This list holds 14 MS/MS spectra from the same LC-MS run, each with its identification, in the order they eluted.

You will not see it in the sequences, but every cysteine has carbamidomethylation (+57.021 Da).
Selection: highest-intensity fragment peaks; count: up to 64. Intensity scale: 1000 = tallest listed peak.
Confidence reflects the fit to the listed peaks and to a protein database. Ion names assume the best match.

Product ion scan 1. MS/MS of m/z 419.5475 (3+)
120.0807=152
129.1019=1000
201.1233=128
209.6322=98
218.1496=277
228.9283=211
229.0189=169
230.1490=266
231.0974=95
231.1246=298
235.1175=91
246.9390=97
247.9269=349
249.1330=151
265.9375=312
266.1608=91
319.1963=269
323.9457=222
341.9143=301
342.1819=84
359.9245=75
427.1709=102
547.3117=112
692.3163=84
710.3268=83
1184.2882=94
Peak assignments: y2 (218.15); y3 (319.20); b2-NH3 (249.13); y2-NH3 (201.12); y5 (547.31); b2 (266.16); b6-H2O (692.32); b6 (710.33)
Putative peptide: KHPMDTEVTKA [strong]
Monoisotopic mass: 1255.6231 Da; Error: -1.9 ppm; Share of listed intensity explained: 23%; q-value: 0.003; From protein: AP-2 complex subunit alpha-2 (AP2A2, O94973)

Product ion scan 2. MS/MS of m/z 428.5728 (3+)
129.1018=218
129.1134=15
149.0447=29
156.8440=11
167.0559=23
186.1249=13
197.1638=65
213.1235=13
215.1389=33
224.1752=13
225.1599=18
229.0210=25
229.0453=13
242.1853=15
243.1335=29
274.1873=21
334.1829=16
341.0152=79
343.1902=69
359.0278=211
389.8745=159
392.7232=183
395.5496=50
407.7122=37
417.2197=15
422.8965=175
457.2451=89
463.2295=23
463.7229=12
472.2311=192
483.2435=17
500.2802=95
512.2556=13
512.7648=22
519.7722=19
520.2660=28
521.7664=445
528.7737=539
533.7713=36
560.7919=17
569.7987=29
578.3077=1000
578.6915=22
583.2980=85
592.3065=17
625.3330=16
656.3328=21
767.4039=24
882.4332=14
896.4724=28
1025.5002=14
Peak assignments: y9 2+ (578.31); y8 2+ (521.77); b6 2+ (392.72); precursor-NH3 3+ (422.90); y7 2+ (457.25); int LE-CO (215.14); y9-NH3 2+ (569.80); int LE (243.13); b6-NH3 (767.40); y8-H2O 2+ (512.76); y2 (274.19); b2-NH3 (225.16); b4-NH3 (483.24); b2 (242.19); imm. R (129.11); y8-NH3 (1025.50); b2-H2O (224.18)
Putative peptide: KLEEQRPERV [very strong]
Monoisotopic mass: 1282.6993 Da; Error: -2.2 ppm; Share of listed intensity explained: 49%; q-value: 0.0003

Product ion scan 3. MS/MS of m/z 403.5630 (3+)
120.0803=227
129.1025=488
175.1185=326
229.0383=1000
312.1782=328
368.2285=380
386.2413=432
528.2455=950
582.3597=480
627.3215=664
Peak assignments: y4 (528.25); y5 (627.32); b6 (582.36); b4 (386.24); b4-H2O (368.23); y2 (312.18); y1 (175.12)
Putative peptide: KGISPVVSEHR [very strong]
Monoisotopic mass: 1207.6673 Da; Error: -0.1 ppm; Share of listed intensity explained: 67%; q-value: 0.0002; From protein: Ataxin-2 (ATXN2, Q99700)

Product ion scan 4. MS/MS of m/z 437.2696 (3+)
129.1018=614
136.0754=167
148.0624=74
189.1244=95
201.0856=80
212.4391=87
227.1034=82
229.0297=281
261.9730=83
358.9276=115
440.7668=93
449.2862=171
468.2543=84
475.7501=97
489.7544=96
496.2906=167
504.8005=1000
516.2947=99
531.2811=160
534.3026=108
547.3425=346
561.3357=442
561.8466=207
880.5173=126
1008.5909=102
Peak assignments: b9 2+ (504.80); b2 2+ (129.10); b10 2+ (561.34); b9-NH3 2+ (496.29); b9 (1008.59); y2 (189.12); b8 2+ (440.77); int PE (227.10)
Putative peptide: KKAGRIPEQILG [strong]
Monoisotopic mass: 1308.7878 Da; Error: -0.6 ppm; Share of listed intensity explained: 52%; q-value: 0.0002; From protein: Dual specificity mitogen-activated protein kinase kinase 1 (MAP2K1, Q02750)

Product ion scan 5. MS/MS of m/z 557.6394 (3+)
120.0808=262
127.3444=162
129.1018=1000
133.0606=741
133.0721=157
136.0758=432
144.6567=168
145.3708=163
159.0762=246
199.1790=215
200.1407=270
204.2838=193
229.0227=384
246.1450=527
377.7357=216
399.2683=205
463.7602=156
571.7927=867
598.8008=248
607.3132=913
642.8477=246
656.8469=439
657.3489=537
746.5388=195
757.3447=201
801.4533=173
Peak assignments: b13 2+ (607.31); b12 2+ (571.79); y1 (133.06); b14 2+ 13C (657.35); y2 (246.15); b14 2+ (656.85); b2 (200.14); b13-NH3 2+ (598.80); b4 (399.27); b10 2+ (463.76)
Putative peptide: KAAKPGANSTTDAVLLN [very strong]
Monoisotopic mass: 1669.8999 Da; Error: -2.1 ppm; Share of listed intensity explained: 53%; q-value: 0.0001; From protein: Inositol 1,4,5-trisphosphate-gated calcium channel ITPR1 (ITPR1, Q14643)

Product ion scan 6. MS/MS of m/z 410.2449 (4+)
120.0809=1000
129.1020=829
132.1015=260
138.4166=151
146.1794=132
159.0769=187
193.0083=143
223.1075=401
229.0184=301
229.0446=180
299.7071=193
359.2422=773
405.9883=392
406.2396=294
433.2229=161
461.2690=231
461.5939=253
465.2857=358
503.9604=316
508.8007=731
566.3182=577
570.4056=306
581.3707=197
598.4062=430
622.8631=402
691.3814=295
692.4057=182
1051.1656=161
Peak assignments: imm. F (120.08); b2 2+ (129.10); y9 2+ (508.80); y10 2+ (566.32); y11 2+ (622.86); precursor-NH3 4+ (405.99); y8 2+ (465.29); y13 3+ (503.96); y12 2+ (691.38); precursor-NH3 4+ 13C (406.24); y12 3+ (461.27)
Putative peptide: KKHLDSPRLGLAFR [strong]
Monoisotopic mass: 1636.9525 Da; Error: -1.2 ppm; Share of listed intensity explained: 55%; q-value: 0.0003; From protein: Isoform 2 of Breast carcinoma-amplified sequence 1 (BCAS1, O75363-2)

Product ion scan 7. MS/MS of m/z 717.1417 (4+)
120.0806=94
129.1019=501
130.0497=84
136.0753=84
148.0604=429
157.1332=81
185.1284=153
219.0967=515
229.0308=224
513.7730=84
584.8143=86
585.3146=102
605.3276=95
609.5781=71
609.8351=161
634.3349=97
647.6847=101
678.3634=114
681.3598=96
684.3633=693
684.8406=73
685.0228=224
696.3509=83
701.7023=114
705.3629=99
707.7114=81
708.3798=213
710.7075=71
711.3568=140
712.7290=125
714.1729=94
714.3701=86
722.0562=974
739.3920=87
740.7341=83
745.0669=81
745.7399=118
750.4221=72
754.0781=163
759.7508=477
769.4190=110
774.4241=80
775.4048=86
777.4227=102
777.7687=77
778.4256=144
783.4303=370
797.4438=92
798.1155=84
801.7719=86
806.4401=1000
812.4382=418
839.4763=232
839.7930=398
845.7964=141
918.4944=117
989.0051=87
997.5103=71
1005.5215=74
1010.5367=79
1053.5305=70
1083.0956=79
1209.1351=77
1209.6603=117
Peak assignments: b19 3+ (722.06); b18 3+ (684.36); y2 (219.10); b20 3+ (759.75); y1 (148.06); b22 3+ (812.44); b21 3+ (783.43); int LA (185.13); b16 2+ (918.49); b22-NH3 2+ (1209.66); b6 (769.42); b9 2+ 13C (585.31); b13 2+ (777.42); b9 2+ (584.81); y1-H2O (130.05); int LA-CO (157.13); b22-H2O 2+ (1209.14)
Putative peptide: KIREQNRQDVKSAGPQSQLLASVIAE [strong]
Monoisotopic mass: 2864.5468 Da; Error: -3.2 ppm; Share of listed intensity explained: 43%; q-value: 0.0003; From protein: Beta-adducin (ADD2, P35612)

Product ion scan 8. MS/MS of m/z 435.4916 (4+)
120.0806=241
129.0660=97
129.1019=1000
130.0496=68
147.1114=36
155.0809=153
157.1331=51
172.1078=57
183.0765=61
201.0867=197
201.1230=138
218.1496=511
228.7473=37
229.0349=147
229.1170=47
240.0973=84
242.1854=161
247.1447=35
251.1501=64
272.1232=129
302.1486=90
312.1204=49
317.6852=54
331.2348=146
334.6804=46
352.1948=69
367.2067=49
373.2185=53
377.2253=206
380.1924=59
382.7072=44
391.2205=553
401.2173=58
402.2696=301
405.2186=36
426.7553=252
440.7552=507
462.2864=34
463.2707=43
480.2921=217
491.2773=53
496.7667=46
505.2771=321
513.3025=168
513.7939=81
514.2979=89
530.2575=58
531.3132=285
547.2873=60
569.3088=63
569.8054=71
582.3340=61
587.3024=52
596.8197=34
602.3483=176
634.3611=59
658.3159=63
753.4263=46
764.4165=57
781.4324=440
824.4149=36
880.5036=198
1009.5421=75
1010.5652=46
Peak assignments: b7 2+ (391.22); y2 (218.15); b8 2+ (440.76); b7 (781.43); b9 2+ (505.28); y4 (402.27); y5 (531.31); imm. F (120.08); b4 (480.29); b8 (880.50); int AE (201.09); y6 (602.35); y5-H2O (513.30); int LK (242.19); int PG (155.08); y3 (331.23); y2-NH3 (201.12); int AEA (272.12); int PGF (302.15); b9 (1009.54); b10 2+ 13C (569.81); int THL (352.19); int HL (251.15); b10 2+ (569.31); int PGFVEQ (658.32); int AE-H2O (183.08); b6 (634.36); int PGFVE (530.26); int PGFV (401.22); b7-NH3 (764.42); b6 2+ (317.69); b3 (367.21); int VE (229.12); b9-NH3 2+ (496.77); b7-NH3 2+ (382.71); b4-NH3 (463.27); int FV (247.14); b4-H2O (462.29)
Putative peptide: KTHLPGFVEQAEALKA [very strong]
Monoisotopic mass: 1737.9414 Da; Error: -2.3 ppm; Share of listed intensity explained: 68%; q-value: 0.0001; From protein: Peroxiredoxin-5, mitochondrial (PRDX5, P30044)

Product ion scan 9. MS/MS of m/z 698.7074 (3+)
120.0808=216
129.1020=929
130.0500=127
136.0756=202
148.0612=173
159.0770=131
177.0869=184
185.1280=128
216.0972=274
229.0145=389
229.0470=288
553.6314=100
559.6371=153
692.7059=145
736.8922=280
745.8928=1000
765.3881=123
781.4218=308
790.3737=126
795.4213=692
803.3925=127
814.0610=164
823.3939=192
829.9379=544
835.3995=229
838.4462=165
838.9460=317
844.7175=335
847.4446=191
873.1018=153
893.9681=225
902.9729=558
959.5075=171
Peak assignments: b14 2+ (745.89); b15 2+ (795.42); b17 2+ (902.97); b16-H2O 2+ (829.94); b16 2+ (838.95); b14-H2O 2+ (736.89); int SQ (216.10); y9 (835.40); b17-H2O 2+ (893.97); imm. F (120.08); y2 (177.09); b18 2+ (959.51); precursor-H2O 3+ (692.71); y2-H2O (159.08); int LA (185.13)
Putative peptide: KVKEGKIFDDVSSGVSQLAS [strong]
Monoisotopic mass: 2093.1004 Da; Error: -0.0 ppm; Share of listed intensity explained: 55%; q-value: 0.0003; From protein: ADP-ribosylation factor GTPase-activating protein 1 (ARFGAP1, Q8N6T3)

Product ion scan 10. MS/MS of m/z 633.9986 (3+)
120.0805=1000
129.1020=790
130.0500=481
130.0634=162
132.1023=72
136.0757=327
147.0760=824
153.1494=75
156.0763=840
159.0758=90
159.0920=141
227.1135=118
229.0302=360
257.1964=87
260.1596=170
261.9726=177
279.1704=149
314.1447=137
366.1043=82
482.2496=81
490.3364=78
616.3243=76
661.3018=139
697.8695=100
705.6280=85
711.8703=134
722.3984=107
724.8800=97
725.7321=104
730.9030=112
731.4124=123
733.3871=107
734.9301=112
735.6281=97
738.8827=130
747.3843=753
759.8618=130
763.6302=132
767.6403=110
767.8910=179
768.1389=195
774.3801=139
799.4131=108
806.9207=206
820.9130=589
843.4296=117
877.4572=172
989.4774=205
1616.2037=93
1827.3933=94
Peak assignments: imm. F (120.08); y1 (147.08); b2 2+ (129.10); b13 2+ (747.38); b14 2+ (820.91); y1-NH3 (130.05); imm. Y (136.08); b15 2+ (877.46); y2 (260.16); b2 (257.20)
Putative peptide: KKSVTDSIRDEYAFLQ [strong]
Monoisotopic mass: 1898.9738 Da; Error: +0.1 ppm; Share of listed intensity explained: 47%; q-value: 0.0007; From protein: Dynamin-1-like protein (DNM1L, O00429)

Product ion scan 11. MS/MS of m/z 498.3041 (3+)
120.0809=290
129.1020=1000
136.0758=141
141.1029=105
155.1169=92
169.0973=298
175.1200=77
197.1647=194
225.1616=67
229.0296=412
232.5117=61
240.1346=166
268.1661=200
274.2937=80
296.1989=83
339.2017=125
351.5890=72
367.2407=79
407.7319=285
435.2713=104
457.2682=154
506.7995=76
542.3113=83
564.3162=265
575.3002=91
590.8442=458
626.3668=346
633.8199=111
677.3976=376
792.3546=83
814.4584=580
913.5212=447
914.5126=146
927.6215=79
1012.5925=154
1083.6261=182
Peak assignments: y6 (814.46); y10 2+ (590.84); y7 (913.52); y5 (677.40); y11 2+ (626.37); int AP (169.10); imm. F (120.08); y6 2+ (407.73); y4 (564.32); int PAV (268.17); y9 (1083.63); int APA (240.13); y7 2+ (457.27); y8 (1012.59); y5 2+ (339.20); int AP-CO (141.10); y3 (435.27); b3-NH3 (296.20); y9 2+ (542.31); y1 (175.12); y8 2+ (506.80); b2-NH3 (225.16)
Putative peptide: KIAPAVVHIELFR [very strong]
Monoisotopic mass: 1491.8926 Da; Error: -1.4 ppm; Share of listed intensity explained: 65%; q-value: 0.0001; From protein: Serine protease HTRA1 (HTRA1, Q92743)

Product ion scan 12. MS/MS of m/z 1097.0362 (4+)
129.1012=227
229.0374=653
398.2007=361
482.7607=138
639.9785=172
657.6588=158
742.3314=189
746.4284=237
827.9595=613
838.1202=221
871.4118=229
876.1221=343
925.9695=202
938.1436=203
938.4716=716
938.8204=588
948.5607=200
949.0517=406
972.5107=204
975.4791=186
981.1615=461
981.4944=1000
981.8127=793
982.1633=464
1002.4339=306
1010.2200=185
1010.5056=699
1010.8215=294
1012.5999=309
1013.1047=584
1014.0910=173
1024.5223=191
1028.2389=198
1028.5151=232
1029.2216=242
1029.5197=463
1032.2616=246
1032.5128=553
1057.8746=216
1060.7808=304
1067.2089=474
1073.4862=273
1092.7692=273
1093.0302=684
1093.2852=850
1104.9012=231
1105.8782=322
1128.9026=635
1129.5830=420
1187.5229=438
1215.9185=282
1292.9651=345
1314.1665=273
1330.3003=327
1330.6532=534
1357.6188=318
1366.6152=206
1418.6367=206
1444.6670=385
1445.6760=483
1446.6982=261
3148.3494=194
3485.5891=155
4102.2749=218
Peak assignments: b24 3+ 13C (981.49); b14 2+ (827.96); b17 2+ 13C (1013.10); y13 13C (1445.68); b24 3+ (981.16); y10 (1187.52); y13 (1444.67); y3 (398.20); b22 3+ (876.12); y12 (1357.62); b17 2+ (1012.60); y8 (1002.43); y9 (1073.49); precursor-NH3 4+ (1092.77); b28 3+ (1104.90); y7 (871.41); b23 3+ (938.14); b16 2+ (948.56); y29-H2O (3485.59)
Putative peptide: KLQNQRGGRIFLQDIKKPDCDDWESGLNAMECALHLE [strong]
Monoisotopic mass: 4384.1151 Da; Error: +0.1 ppm; Share of listed intensity explained: 31%; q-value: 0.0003; From protein: Ferritin heavy chain (FTH1, P02794)

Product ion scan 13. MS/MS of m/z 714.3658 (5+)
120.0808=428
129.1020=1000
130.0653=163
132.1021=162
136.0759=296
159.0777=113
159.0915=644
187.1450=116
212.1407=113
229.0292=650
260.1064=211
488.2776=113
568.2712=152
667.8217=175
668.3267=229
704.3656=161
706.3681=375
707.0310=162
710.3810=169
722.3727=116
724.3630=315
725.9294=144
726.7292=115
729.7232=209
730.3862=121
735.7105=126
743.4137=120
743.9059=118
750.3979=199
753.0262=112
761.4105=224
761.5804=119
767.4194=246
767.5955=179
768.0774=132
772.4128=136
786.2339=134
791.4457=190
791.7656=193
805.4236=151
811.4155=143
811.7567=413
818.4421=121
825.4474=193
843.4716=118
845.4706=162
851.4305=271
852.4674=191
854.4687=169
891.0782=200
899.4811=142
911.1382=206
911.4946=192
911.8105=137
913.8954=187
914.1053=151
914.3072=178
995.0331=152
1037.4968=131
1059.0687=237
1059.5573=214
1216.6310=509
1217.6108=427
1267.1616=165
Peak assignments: imm. W (159.09); b22 2+ (1216.63); y21 3+ (811.76); b19 3+ (706.37); b6 (724.36); y7 (851.43); b19 2+ (1059.07); b12 2+ 13C (668.33); b12 2+ (667.82); y1 (132.10); y6-H2O (704.37); b10 2+ (568.27); b22 3+ (811.42); y8 (1037.50); y6 (722.37)
Putative peptide: KLESEHPDQAQAILSRLAEISDVWEEMKTTL [strong]
Monoisotopic mass: 3566.7927 Da; Error: -0.0 ppm; Share of listed intensity explained: 29%; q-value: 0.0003; From protein: Spectrin beta chain, non-erythrocytic 1 (SPTBN1, Q01082)

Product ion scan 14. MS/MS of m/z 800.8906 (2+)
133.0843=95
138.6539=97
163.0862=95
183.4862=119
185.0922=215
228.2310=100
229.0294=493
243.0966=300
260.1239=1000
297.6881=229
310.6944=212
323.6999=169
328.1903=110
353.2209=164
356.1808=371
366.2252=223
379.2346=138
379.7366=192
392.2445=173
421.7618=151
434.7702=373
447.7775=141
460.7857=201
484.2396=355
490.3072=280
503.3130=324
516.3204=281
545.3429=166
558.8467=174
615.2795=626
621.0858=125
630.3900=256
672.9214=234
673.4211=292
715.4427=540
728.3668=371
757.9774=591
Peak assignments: y3 (260.12); b5 (615.28); b3 (356.18); b6 (728.37); b4 (484.24); b2 (243.10); a3 (328.19)
Putative peptide: [Acetyl]-AELQMLLEEEIPSG [strong]
Monoisotopic mass: 1599.7702 Da; Error: -2.2 ppm; Share of listed intensity explained: 31%; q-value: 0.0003; From protein: Abl interactor 1 (ABI1, Q8IZP0)

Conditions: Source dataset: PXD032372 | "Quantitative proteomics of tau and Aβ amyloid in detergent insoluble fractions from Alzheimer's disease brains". Taxonomy: Homo sapiens. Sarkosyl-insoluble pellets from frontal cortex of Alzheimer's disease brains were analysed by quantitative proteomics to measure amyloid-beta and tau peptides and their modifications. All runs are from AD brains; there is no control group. Conditions of this sample: material: frontal cortex; clinical group: Alzheimer's disease. Cleaved with Lys-N. The spectra come from Orbitrap Eclipse, and fragmentation was by HCD.